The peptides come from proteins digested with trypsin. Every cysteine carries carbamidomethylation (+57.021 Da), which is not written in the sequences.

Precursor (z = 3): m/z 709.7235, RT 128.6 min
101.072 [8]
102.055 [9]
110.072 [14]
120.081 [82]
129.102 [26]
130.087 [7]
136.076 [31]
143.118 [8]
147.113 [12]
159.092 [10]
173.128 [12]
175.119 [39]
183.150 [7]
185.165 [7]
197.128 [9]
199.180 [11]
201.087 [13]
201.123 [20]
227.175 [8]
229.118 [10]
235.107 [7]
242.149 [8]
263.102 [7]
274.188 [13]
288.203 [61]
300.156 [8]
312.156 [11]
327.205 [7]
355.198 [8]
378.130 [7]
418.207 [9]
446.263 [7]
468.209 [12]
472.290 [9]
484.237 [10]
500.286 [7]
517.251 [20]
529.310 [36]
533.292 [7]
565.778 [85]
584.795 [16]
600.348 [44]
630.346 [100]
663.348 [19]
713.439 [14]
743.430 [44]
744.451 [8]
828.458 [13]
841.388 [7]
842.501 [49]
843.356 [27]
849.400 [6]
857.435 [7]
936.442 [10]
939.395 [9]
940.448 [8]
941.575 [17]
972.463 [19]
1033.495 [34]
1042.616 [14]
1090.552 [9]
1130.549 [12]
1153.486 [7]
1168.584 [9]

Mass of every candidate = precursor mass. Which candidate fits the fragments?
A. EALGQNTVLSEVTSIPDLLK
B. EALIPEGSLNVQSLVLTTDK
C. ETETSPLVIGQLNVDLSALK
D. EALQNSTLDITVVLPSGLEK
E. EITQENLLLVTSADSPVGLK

EALQNSTLDITVVLPSGLEK, labeled D.

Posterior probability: 0.99
Annotated peaks: y_6+ = 630.346 | y_8+ = 842.501 | y_7+ = 743.430 | y_1-H2O+ = 129.102 | b_9+ = 972.463 | y_9+ = 941.575 | y_10+ = 1042.616 | b_2+ = 201.087 | y_1+ = 147.113 | internal PSGLE = 484.237 | a_1+ = 102.055 | b_11-H2O+ = 1168.584 | internal GLE = 300.156 | imm(Q) = 101.072 | internal LPSG = 355.198 | y_1-NH3+ = 130.087 | b_8+ = 857.435 | y_4+ = 446.263 | y_5+ = 533.292
Probable co-eluting peptide: EHINLGCDVDFDIAGPSIR/3 at m/z 710.01, with y_1+ = 175.119 | y_2+ = 288.203 | y_4+ = 472.290 | y_5+ = 529.310 | y_6+ = 600.348 | y_8+ = 828.458 | b_8+ = 939.395 | y_10+ = 1090.552